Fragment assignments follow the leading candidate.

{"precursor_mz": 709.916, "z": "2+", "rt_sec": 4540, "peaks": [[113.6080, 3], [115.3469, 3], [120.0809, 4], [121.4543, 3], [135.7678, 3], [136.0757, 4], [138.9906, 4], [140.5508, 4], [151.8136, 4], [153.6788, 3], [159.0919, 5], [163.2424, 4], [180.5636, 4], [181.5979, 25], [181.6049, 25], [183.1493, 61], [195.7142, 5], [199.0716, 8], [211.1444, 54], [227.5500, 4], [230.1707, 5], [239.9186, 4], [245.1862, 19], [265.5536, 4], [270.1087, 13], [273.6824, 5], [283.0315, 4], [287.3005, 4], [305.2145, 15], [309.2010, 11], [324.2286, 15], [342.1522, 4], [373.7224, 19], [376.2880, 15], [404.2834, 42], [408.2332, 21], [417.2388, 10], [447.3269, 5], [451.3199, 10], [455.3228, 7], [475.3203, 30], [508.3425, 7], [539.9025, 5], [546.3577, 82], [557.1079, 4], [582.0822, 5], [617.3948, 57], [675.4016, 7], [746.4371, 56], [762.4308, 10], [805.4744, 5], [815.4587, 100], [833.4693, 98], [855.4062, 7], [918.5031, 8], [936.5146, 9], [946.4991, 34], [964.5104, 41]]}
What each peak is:
- internal PL-CO, 183.15
- internal PL, 211.14
- y2, 245.19
- tag ion, 305.21
- internal PLL, 324.23
- a1, 376.29
- b1, 404.28
- a2, 447.33
- y4, 455.32
- b2, 475.32
- b3, 546.36
- b4, 617.39
- b5, 746.44
- a6, 805.47
- b6-H2O, 815.46
- b6, 833.47
- a7, 936.51
- b7-H2O, 946.50
- b7, 964.51
Top hit: [+304.2071]-VAAAESMPLLL (prob. 99%)
Elemental formula: C58[13C]7H112N12[15N]2O18S
Monoisotopic mass: 1417.8175 Da
Backbone bonds with an ion: 8 of 10
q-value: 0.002
Protein match: Importin-5 (Ipo5, Q8BKC5)
Neutral mass: 1417.817 Da
Termini: one end was not made by the enzyme

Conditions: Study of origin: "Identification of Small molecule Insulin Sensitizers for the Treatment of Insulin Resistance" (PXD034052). Source organism: Mus musculus. Experimental condition: multiplex: pooled TMTpro-16plex channels of mixed experimental conditions. Enzyme: trypsin. Fragment spectra were generated by HCD and measured on Orbitrap Eclipse.